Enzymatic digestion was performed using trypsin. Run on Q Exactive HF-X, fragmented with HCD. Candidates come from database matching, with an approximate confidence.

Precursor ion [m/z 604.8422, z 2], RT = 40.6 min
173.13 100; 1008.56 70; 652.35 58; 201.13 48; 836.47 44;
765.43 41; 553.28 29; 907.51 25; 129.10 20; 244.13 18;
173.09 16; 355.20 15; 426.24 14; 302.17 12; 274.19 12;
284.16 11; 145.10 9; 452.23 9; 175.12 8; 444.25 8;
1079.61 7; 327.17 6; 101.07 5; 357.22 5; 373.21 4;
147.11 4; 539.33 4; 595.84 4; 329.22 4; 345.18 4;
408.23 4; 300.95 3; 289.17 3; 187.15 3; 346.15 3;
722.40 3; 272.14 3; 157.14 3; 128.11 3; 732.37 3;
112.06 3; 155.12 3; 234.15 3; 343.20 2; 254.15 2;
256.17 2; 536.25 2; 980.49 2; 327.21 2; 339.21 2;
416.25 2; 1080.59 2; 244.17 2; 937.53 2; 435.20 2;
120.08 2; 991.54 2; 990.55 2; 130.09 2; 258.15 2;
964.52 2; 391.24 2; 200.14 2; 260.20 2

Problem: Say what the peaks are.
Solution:
175.12: y1
289.17: y2
452.23: y3
553.28: y4
652.35: y5
765.43: y6
836.47: y7
907.51: y8
1008.56: y9
201.13: b2
302.17: b3
373.21: b4
444.25: b5
272.14: y2-NH3
435.20: y3-NH3
536.25: y4-NH3
990.55: y9-H2O
991.54: y9-NH3
284.16: b3-H2O
355.20: b4-H2O
426.24: b5-H2O
539.33: b6-H2O
173.13: a2
416.25: a5
595.84: precursor-H2O(2+)
145.10: int TA-CO
173.09: int TA
244.13: int TAA
256.17: int AAI
343.20: int VTAA
357.22: int TAAI

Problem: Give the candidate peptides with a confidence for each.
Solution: TVTAAIVTYNR
Probability: 0.99
Lower-ranked matches: nothing close

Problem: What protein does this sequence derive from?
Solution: Glycosyltransferase family 2 protein (KII88_09670, A0AB35G1L2, Leuconostoc gelidum), residues 5 to 15; number of other genes with the same peptide: 3.